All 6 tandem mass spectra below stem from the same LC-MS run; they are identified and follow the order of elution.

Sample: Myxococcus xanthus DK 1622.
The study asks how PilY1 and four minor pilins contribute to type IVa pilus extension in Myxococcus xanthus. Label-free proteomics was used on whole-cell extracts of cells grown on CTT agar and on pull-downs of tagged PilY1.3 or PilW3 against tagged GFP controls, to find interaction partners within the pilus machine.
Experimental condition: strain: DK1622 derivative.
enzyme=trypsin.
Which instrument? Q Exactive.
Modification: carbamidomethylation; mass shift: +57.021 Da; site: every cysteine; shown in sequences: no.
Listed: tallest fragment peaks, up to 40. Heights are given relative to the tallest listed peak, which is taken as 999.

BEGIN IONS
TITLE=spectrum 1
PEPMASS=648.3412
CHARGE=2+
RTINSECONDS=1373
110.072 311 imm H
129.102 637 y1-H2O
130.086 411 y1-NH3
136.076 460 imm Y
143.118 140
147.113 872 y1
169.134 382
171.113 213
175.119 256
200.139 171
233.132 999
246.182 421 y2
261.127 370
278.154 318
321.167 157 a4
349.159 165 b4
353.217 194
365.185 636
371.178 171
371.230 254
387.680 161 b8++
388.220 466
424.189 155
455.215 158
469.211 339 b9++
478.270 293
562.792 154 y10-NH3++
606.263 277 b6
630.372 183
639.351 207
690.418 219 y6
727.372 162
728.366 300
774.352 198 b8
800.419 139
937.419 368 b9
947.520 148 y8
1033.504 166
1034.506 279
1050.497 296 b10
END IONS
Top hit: PGGHQEPAYLVK
Chance of being right: 99%
Not ruled out: none in contention
Modifications: none
Elemental formula: C59H90N16O17
Error: +0.7 ppm
Share of listed intensity explained: 46%
Species: Myxococcus xanthus
Residues the ladder does not order: P1-H4, Q5-E6, P7-A8

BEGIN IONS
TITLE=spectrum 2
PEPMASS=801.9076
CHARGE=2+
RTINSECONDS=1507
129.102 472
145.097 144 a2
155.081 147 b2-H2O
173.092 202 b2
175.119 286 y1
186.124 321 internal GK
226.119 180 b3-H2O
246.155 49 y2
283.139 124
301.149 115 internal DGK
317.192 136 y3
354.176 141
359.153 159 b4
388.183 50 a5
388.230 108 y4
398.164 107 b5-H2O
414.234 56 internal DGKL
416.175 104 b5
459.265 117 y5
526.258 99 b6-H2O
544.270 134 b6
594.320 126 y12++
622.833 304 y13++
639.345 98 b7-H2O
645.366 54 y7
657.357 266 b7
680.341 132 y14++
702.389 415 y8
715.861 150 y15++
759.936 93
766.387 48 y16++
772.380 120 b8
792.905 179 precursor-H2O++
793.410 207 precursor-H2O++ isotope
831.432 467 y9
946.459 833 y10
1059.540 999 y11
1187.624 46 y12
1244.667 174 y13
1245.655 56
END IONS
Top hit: ATADGKLDEGSVAAAAR
Chance of being right: 99%
Not ruled out: none in contention
Modifications: none
Elemental formula: C65H111N21O26
Error: -0.2 ppm
Share of listed intensity explained: 89%
Species: Myxococcus xanthus
Residues the ladder does not order: S11-V12

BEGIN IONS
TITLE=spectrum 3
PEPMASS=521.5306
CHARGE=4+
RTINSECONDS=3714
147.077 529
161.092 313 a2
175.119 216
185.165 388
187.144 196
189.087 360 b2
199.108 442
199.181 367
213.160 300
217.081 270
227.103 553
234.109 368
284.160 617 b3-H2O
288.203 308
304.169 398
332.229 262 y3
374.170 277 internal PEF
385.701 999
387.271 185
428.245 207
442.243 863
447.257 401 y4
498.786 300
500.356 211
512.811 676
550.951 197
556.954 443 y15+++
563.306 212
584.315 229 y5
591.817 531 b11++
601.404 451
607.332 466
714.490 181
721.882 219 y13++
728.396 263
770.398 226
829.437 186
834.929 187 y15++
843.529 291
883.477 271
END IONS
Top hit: STILPEFVGHTFAVHN[Deamidated]GKK
Chance of being right: 90%
Not ruled out: none in contention
Modifications: deamidation on N16
Elemental formula: C96H147N25O27
Error: +1.7 ppm
Share of listed intensity explained: 27%
Species: Myxococcus xanthus
Residues the ladder does not order: S1-T2, P5-E6, F7-T11, F12-V14, G17-K19

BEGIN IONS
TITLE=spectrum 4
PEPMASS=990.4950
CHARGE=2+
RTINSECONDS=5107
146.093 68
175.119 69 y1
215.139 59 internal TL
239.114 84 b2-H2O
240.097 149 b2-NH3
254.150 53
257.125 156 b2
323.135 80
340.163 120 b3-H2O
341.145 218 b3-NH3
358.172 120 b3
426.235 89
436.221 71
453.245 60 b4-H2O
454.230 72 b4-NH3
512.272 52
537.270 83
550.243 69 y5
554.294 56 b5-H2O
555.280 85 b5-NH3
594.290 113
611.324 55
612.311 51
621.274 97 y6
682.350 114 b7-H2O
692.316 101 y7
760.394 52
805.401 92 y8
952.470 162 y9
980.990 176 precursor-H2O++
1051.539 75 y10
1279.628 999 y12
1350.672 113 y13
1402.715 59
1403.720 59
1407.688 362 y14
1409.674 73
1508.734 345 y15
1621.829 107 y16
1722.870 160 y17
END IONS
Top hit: QQTLTGAPMVFLAACSAGR with an M+1 precursor
Chance of being right: 99%
Not ruled out: none in contention
Modifications: only the fixed ones
Elemental formula: C84H139N25O26S2
Share of listed intensity explained: 82%
Species: Myxococcus xanthus
Residues the ladder does not order: P8-M9, C15-G18

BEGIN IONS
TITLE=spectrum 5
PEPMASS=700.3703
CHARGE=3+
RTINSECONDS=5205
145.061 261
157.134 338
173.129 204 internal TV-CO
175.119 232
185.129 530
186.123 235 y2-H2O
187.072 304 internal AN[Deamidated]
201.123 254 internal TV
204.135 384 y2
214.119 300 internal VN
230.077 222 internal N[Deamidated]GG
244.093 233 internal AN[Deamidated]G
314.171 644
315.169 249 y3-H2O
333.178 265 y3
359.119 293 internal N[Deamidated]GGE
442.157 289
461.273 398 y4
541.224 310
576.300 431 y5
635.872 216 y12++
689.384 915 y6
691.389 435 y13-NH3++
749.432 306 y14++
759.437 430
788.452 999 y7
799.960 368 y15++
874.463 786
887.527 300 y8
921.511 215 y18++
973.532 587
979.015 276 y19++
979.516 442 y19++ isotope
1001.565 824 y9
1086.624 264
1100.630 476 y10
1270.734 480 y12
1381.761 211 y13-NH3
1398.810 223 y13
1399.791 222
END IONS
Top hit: AAN[Deamidated]GGETVQGLVNVVLDKEGK
Chance of being right: 98%
Not ruled out: none in contention
Modifications: deamidation on N3
Elemental formula: C89H151N25O33
Error: -0.7 ppm
Share of listed intensity explained: 68%
Residues the ladder does not order: G4-E6, G10-L11, G20-K21

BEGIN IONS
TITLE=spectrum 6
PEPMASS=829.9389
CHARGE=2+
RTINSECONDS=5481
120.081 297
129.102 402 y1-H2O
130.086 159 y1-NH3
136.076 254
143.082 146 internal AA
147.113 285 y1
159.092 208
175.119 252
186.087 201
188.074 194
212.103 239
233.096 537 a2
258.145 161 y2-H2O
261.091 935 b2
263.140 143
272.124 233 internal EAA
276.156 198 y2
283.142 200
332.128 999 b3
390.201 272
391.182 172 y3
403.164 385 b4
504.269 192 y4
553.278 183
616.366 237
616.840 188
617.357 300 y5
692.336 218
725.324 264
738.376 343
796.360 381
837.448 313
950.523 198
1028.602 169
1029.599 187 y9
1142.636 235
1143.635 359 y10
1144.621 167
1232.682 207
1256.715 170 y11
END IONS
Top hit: MEAALNDALILIN[Deamidated]EK
Chance of being right: 90%
Not ruled out: MEAALN[Deamidated]DALILINEK - 10%
Modifications: deamidation on N13
Elemental formula: C72H123N17O25S
Error: +2.2 ppm
Share of listed intensity explained: 52%
Species: Myxococcus xanthus
Residues the ladder does not order: M1-E2, D7-I10